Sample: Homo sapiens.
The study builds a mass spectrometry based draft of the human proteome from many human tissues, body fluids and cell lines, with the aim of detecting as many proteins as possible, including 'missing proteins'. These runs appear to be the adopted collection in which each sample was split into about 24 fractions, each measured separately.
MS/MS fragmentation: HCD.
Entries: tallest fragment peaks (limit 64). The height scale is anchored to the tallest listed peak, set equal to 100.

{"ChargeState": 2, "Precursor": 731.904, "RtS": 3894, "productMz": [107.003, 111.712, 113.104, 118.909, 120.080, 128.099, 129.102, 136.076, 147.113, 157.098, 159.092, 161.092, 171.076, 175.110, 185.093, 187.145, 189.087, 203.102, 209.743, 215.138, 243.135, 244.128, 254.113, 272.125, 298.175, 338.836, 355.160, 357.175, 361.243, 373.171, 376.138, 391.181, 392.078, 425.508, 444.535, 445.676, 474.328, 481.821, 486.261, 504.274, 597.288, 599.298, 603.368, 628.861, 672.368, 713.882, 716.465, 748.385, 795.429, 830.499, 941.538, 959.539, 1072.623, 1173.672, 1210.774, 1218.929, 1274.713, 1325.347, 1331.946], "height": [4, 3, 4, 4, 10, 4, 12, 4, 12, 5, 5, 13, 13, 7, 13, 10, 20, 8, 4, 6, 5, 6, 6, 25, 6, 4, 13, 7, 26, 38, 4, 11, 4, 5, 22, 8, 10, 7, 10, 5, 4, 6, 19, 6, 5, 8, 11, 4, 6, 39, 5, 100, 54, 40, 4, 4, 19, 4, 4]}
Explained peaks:
mz,ion
959.539,y8
1072.623,y9
1173.672,y10
830.499,y7
373.171,b4-H2O
361.243,y3
272.125,b3-H2O
189.087,b2
1274.713,y11
603.368,y5
161.092,a2
185.093,internal-TT-H2O
171.076,b2-H2O
147.113,y1
129.102,y1-H2O
391.181,b4
187.145,internal-TI-CO
486.261,b5-H2O
474.328,y4
203.102,internal-TT
357.175,internal-IEN
628.861,y11-H2O++
215.138,internal-TI
243.135,internal-IE
941.538,y8-H2O
672.368,y12-H2O++
ID: TSTTIENIEITIK - 0.99
PTMs: none | Chemical formula: C63H111N15O24 | Calculated mass: 1461.7926 Da | Explained intensity: 73% | Bonds covered: 9 of 12